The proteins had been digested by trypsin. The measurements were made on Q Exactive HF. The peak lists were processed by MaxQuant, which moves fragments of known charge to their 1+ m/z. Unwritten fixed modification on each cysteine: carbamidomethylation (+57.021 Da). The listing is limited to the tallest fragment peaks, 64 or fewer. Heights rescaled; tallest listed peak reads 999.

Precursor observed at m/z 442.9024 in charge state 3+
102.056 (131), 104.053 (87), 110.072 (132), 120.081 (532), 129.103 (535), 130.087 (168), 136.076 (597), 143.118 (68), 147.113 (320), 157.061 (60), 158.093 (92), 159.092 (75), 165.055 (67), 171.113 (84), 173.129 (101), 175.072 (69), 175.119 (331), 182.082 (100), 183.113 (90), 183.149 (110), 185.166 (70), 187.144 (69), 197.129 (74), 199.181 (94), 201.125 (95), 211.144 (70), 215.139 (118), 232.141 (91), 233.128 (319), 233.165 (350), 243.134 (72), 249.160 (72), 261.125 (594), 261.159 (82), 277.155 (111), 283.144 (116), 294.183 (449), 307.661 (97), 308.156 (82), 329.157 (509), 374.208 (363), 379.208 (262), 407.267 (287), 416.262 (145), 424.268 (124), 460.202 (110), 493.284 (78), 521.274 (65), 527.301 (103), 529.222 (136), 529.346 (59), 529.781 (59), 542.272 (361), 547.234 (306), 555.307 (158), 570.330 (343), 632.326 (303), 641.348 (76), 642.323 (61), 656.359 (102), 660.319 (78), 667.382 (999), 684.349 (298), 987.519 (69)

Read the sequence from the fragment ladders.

For precursor m/z 442.9024 and charge 3+: neutral mass 1325.685 Da.

y ions in order from the C-terminus, measured from water plus a proton (19.018):
y1 147.113: +128.095 = K
y2 294.183: +147.070 = F
y3 407.267: +113.084 = L/I
y4 570.330: +163.063 = Y
y5 667.382: +97.052 = P
Remaining mass between the last y ion and MH+: 659.31 = residues not identified by this step

b series, N-terminal residue first, counted from a proton (1.007):
b 460.202: +459.195 = residues not identified by this step
b 547.234: +87.032 = S
b 660.319: +113.085 = L/I

From these steps alone: {459.195}SLPYLFK. L is written for L/I.

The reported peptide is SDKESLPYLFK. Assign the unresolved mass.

- SDKE: calculated 459.197, observed 459.195
Peptide mass: 1325.687 Da (calculated).

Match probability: 99%
Peak identities: y1 +K at 147.11; y2 +F at 294.18; y3 +L at 407.27; y4 +Y at 570.33; y5 +P at 667.38; b4 at 460.20; b5 +S at 547.23; b6 +L at 660.32; y1-H2O at 129.10; y1-NH3 at 130.09; y2-NH3 at 277.16; b5-H2O at 529.22; a2 at 175.07; a6 at 632.33; int. LPY at 374.21; int. PYLF at 521.27; E immonium at 102.06; F immonium at 120.08; Y immonium at 136.08